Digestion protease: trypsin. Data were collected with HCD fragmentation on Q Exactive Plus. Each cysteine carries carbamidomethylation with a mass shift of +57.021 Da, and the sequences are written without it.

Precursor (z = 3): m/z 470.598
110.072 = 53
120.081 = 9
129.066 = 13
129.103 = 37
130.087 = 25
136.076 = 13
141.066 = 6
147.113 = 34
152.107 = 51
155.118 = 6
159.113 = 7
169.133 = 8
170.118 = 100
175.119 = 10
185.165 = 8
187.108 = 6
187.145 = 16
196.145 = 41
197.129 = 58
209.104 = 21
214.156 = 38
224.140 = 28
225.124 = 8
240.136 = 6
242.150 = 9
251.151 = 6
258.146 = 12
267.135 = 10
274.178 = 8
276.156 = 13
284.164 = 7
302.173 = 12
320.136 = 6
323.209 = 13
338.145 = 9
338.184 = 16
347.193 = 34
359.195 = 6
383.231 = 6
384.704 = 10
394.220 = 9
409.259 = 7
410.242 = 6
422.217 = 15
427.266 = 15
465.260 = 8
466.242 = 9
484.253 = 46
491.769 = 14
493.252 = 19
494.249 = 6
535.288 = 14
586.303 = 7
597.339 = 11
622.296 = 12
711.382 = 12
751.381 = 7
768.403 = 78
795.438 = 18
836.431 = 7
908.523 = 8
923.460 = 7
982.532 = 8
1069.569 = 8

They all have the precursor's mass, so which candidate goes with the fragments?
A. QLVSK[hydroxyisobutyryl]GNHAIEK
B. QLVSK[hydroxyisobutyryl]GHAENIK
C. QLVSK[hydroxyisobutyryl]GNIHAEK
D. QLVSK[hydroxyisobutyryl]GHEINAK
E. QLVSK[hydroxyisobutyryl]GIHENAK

Best fit: C
Matching b and y ions: 11 for A, 9 for B, 13 for C, 9 for D and 9 for E.

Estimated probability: 90%
Ions assigned:
| m/z | ion |
|---|---|
| 110.07 | Imm-H |
| 129.10 | y1-H2O |
| 130.09 | y1-NH3 |
| 147.11 | y1 |
| 159.11 | int. VS-CO |
| 187.11 | int. VS |
| 209.10 | int. HA |
| 214.16 | a2 |
| 224.14 | b2-H2O |
| 225.12 | b2-NH3 |
| 242.15 | b2 |
| 251.15 | int. IH |
| 258.15 | y2-H2O |
| 274.18 | int. SK[hydroxyisobutyryl]-CO |
| 276.16 | y2 |
| 284.16 | int. SK[hydroxyisobutyryl]-H2O |
| 302.17 | int. SK[hydroxyisobutyryl] |
| 320.14 | int. HAE-H2O |
| 323.21 | b3-H2O |
| 338.15 | int. HAE |
| 347.19 | y3 |
| 359.20 | int. SK[hydroxyisobutyryl]G |
| 384.70 | y7++ |
| 410.24 | b4-H2O |
| 422.22 | int. GNIH |
| 466.24 | y4-H2O |
| 484.25 | y4 |
| 491.77 | y8++ |
| 535.29 | y9++ |
| 597.34 | y5 |
| 711.38 | y6 |
| 751.38 | y7-NH3 |
| 768.40 | y7 |
| 795.44 | b7-H2O |
| 908.52 | b8-H2O |
| 982.53 | y8 |
| 1069.57 | y9 |